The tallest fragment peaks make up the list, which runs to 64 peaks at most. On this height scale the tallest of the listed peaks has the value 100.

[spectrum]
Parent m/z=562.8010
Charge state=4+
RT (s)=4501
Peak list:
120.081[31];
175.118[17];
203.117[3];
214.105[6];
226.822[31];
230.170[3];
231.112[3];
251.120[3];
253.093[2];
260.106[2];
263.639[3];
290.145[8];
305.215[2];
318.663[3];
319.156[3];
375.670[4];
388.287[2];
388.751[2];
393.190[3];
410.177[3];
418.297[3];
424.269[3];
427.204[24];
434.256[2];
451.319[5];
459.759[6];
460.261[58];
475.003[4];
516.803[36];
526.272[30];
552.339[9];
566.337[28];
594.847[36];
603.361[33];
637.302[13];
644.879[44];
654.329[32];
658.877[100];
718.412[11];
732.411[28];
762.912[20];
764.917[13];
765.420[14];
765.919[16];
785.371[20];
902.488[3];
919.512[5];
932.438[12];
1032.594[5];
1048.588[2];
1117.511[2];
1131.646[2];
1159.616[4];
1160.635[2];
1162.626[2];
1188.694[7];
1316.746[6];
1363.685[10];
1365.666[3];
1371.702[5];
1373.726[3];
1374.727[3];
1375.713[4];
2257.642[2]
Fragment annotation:
mz,ion
175.118,y_1 +R
290.145,y_2 +D
427.204,y_3 +H
214.105,y_3++
526.272,y_4 +V
263.639,y_4++
654.329,y_5 +Q
785.371,y_6 +M
393.190,y_6++
932.438,y_7 +F
1117.511,y_9 +GQ
418.297,b_1 +(tmtpro)-L
919.512,b_5
460.261,b_5++
1032.594,b_6 +I
516.803,b_6++
566.337,b_7++ +V
1188.694,b_8 +G
594.847,b_8++
1316.746,b_9 +Q
658.877,b_9++
732.411,b_10++ +F
410.177,y_3-NH3
637.302,y_5-NH3
318.663,y_5-H2O++
319.156,y_5-NH3++
902.488,b_5-NH3
253.093,int(HD)
260.106,int(MQ)
120.081,immonium F
305.215,intact tag
Match: (tmtpro)-LRTEDIVGQFMQVHDR
P(correct): 0.99
Modified residues: a TMTpro tag on the N-terminus
Theoretical neutral mass: 2247.1755 Da
Protein: Dual-specificity RNA methyltransferase RlmN (rlmN, Q6MPV7)
Location: 154-169
Organism: Bdellovibrio bacteriovorus

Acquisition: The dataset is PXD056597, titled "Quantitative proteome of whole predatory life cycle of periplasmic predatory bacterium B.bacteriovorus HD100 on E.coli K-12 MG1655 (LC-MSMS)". Sample organism: Bdellovibrio bacteriovorus HD100. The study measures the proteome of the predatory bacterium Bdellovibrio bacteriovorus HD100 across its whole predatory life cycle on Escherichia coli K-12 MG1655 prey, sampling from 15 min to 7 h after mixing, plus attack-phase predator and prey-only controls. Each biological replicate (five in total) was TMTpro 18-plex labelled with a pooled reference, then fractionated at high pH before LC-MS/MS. Sample conditions: strain: HD100 and K-12 MG1655; material: cell pellet; genotype: wild type; medium: Ca/HEPES buffer. Proteolytic enzyme: trypsin. The measurements were made on Orbitrap Fusion Lumos.